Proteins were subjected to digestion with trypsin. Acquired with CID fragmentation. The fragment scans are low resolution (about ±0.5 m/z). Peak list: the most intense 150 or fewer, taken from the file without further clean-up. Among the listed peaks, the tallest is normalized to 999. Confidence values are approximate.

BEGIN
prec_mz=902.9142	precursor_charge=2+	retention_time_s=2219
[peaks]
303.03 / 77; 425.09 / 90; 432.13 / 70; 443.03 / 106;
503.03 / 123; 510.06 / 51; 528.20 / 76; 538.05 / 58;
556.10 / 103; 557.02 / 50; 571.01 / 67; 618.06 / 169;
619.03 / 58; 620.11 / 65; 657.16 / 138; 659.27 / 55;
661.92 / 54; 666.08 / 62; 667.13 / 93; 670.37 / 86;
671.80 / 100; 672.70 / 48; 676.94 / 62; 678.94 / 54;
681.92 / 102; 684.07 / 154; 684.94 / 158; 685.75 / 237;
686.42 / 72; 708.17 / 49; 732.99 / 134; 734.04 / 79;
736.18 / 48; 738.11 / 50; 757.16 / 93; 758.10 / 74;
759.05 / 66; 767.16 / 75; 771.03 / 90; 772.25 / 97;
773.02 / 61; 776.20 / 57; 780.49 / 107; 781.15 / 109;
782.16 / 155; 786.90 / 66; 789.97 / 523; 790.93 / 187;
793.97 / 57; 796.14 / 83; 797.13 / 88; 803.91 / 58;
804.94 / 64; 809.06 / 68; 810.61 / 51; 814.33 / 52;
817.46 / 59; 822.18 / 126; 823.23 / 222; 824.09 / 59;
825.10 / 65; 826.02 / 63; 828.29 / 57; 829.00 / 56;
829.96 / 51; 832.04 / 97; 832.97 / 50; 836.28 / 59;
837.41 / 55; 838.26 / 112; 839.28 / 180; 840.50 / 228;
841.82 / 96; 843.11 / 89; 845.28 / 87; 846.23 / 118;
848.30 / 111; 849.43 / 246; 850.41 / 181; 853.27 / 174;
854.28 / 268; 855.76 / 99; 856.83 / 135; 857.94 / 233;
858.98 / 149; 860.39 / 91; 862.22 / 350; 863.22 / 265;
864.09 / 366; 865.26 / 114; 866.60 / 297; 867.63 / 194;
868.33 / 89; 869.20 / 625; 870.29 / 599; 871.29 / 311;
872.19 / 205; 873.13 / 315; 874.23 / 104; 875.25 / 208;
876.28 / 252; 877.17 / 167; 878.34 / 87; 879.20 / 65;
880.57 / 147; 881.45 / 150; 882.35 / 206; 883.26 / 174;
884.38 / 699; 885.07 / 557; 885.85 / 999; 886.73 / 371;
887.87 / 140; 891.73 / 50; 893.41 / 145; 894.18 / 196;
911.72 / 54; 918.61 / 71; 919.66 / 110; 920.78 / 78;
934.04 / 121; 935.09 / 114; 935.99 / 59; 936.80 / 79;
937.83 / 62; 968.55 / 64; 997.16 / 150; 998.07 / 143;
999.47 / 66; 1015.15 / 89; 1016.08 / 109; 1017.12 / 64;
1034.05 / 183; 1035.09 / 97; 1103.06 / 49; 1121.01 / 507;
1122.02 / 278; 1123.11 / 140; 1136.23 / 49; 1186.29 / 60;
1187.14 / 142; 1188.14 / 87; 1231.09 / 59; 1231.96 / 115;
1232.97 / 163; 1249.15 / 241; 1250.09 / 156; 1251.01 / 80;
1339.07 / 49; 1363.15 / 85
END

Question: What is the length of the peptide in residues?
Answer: The peptide is 16 residues long.

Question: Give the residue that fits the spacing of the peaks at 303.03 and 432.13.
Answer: Gap: 129.10 | Match: glutamate (E) | Residue mass: 129.04

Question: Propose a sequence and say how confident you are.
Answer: LLSEIQSEDGDDAEQR
Reliability: very strong, 99%

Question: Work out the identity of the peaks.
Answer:
m/z 789.97: y7
m/z 1121.01: y10
m/z 1122.02: y10 isotope
m/z 1249.15: y11
m/z 790.93: y7 isotope
m/z 1034.05: y9
m/z 618.06: y5
m/z 1250.09: y11 isotope
m/z 684.07: b6
m/z 997.16: b9-18
m/z 1187.14: b11
m/z 732.99: y6
m/z 503.03: y4
m/z 846.23: y15^2+
m/z 443.03: b4
m/z 556.10: b5
m/z 1035.09: y9 isotope
m/z 667.13: b6-17
m/z 771.03: b7
m/z 425.09: b4-18
m/z 1015.15: b9
m/z 1188.14: b11 isotope
m/z 734.04: y6 isotope
m/z 303.03: y2
m/z 528.20: a5
m/z 432.13: y3
m/z 666.08: b6-18
m/z 538.05: b5-18
m/z 619.03: y5 isotope
m/z 557.02: b5 isotope
m/z 1103.06: y10-18